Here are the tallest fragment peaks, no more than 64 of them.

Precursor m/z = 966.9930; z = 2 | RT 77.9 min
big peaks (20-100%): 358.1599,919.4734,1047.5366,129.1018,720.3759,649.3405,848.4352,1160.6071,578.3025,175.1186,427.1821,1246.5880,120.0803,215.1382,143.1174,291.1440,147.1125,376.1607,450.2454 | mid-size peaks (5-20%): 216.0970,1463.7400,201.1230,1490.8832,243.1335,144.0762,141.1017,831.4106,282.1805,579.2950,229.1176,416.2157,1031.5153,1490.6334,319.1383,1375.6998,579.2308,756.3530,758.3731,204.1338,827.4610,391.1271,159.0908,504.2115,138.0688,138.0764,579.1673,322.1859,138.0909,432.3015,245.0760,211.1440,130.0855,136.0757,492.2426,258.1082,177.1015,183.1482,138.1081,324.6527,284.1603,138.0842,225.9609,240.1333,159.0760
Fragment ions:
* 175.1186 = y1 +R
* 322.1859 = y2 +F
* 450.2454 = y3 +Q
* 578.3025 = y4 +Q
* 649.3405 = y5 +A
* 720.3759 = y6 +A
* 848.4352 = y7 +Q
* 919.4734 = y8 +A
* 1047.5366 = y9 +Q
* 1160.6071 = y10 +L
* 1375.6998 = y12 +SQ
* 243.1335 = b2 +IE
* 358.1599 = b3 +D
* 831.4106 = y7-NH3
* 215.1382 = a2
* 201.1230 = internal-LS
* 216.0970 = internal-SQ
* 229.1176 = internal-DL
* 245.0760 = internal-ED
* 416.2157 = internal-LSSQ
* 120.0803 = Imm-F
Proposed peptides: {"IEDLSSQLQAQAAQQFR": "99%"}
Modifications: none; Calculated mass: 1931.9701 Da; Precursor mass error: +0.7 ppm; Share of listed intensity explained: 54%; Cleavages seen: 13 of 16; Neutral mass: 1931.971 Da

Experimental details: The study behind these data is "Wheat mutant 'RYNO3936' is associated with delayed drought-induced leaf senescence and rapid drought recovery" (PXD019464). The sample under study is from Triticum aestivum. Proteins were proteolysed with trypsin. Recorded on Orbitrap Fusion.